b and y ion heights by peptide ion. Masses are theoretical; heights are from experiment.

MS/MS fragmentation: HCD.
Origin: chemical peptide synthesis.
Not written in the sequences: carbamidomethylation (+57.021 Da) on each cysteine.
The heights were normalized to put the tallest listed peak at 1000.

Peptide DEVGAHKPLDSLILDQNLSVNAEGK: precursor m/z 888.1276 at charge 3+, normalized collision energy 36
147.113   46 "y1"
204.134   341 "y2"
245.077   1000 "b2"
333.177   226 "y3"
344.145   106 "b3"
369.182   37 "b7++"
401.167   78 "b4"
404.214   235 "y4"
472.204   55 "b5"
474.251   37 "b9++"
518.257   536 "y5"
531.764   77 "b10++"
575.280   132 "b11++"
609.263   246 "b6"
617.325   214 "y6"
631.822   179 "b12++"
688.364   99 "b13++"
704.357   447 "y7"
737.358   312 "b7"
817.441   217 "y8"
931.484   193 "y9"
947.495   79 "b9"
1059.543   79 "y10"
1062.521   95 "b10"
1149.553   72 "b11"
1174.570   196 "y11"
1262.638   159 "b12"
1287.654   110 "y12"
1375.722   66 "b13"

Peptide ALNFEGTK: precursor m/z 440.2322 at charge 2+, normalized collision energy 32
147.113   97 "y1"
185.128   274 "b2"
248.160   89 "y2"
291.150   5 "y5++"
299.171   36 "b3"
305.182   424 "y3"
348.172   3 "y6++"
404.714   9 "y7++"
434.225   245 "y4"
581.293   335 "y5"
695.336   1000 "y6"
808.420   85 "y7"

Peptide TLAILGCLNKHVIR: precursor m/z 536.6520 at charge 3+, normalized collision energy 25
175.119   12 "y1"
215.139   203 "b2"
262.669   3 "y4++"
286.176   104 "b3"
288.203   7 "y2"
383.738   2 "y6++"
387.271   7 "y3"
399.260   39 "b4"
440.280   3 "y7++"
512.344   9 "b5"
520.295   12 "y8++"
524.330   22 "y4"
548.806   197 "y9++"
605.348   321 "y10++"
611.342   2 "b11++"
652.425   3 "y5"
660.876   2 "b12++"
661.890   226 "y11++"
697.408   1000 "y12++"
753.951   22 "y13++"
766.468   8 "y6"
879.552   3 "y7"
1039.583   2 "y8"
1096.604   8 "y9"
1209.688   3 "y10"

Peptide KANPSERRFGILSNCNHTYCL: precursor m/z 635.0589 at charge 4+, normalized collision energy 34
132.102   1000 "y1"
200.139   99 "b2"
292.133   965 "y2"
314.182   50 "b3"
455.196   32 "y3"
470.260   59 "b8++"
486.272   61 "b13+++"
498.267   18 "b5"
524.286   68 "b14+++"
572.305   70 "b10++"
577.630   58 "b15+++"
615.644   162 "b16+++"
627.310   102 "b6"
628.847   40 "b11++"
637.642   158 "y15+++"
661.331   453 "b17+++"
685.389   64 "b12++"
695.013   543 "b18+++"
728.905   55 "b13++"
749.368   283 "b19+++"
785.926   132 "b14++"
802.711   67 "b20+++"
803.711   88 "y20+++"
865.941   93 "b15++"
922.963   683 "b16++"
991.492   83 "b17++"

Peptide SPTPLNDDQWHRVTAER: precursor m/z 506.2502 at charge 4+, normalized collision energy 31
175.119   97 "y1"
185.092   218 "b2"
286.140   96 "b3"
352.190   33 "y8+++"
366.212   76 "y6++"
375.199   12 "y3"
433.218   53 "y10+++"
434.741   259 "y7++"
471.560   26 "y11+++"
476.246   50 "y4"
496.277   14 "b5"
509.575   53 "y12+++"
527.781   278 "y8++"
547.269   151 "y13+++"
573.613   61 "b15+++"
575.315   42 "y5"
579.620   1000 "y14+++"
591.810   308 "y9++"
613.303   166 "y15+++"
616.627   15 "b16+++"
649.323   224 "y10++"
706.837   263 "y11++"
763.858   997 "y12++"
820.400   529 "y13++"
868.927   95 "y14++"

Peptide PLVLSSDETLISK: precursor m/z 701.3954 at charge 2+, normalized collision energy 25
147.113   79 "y1"
211.144   1000 "b2"
234.145   198 "y2"
310.213   770 "b3"
347.229   78 "y3"
423.297   297 "b4"
460.313   31 "y4"
510.329   102 "b5"
561.361   39 "y5"
596.327   27 "y11++"
597.361   28 "b6"
652.869   21 "y12++"
690.403   52 "y6"
712.388   34 "b7"
805.430   69 "y7"
841.430   29 "b8"
892.462   248 "y8"
942.478   34 "b9"
979.494   641 "y9"
1055.562   39 "b10"
1092.578   563 "y10"
1168.646   49 "b11"
1191.647   497 "y11"
1255.678   12 "b12"
1304.731   65 "y12"

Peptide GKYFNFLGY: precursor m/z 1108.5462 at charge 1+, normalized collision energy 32
182.081   78 "y1"
186.124   822 "b2"
239.103   122 "y2"
349.187   690 "b3"
352.187   151 "y3"
496.255   1000 "b4"
499.255   73 "y4"
610.298   504 "b5"
757.367   625 "b6"
870.451   464 "b7"
927.472   106 "b8"

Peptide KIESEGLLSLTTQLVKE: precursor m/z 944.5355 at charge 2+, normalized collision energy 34
148.060   47 "y1"
242.186   112 "b2"
276.155   1000 "y2"
371.229   255 "b3"
375.224   241 "y3"
458.261   79 "b4"
479.266   67 "b9++"
488.308   133 "y4"
586.332   107 "b11++"
587.304   194 "b5"
616.366   89 "y5"
700.885   29 "b13++"
717.414   152 "y6"
757.409   360 "b7"
757.427   360 "b14++"
818.462   163 "y7"
870.493   346 "b8"
931.546   79 "y8"
957.525   193 "b9"
1018.578   281 "y9"
1070.609   197 "b10"
1131.662   178 "y10"
1171.657   97 "b11"
1244.746   38 "y11"
1272.705   58 "b12"
1301.767   184 "y12"
1400.763   100 "b13"
1513.847   26 "b14"
1517.842   39 "y14"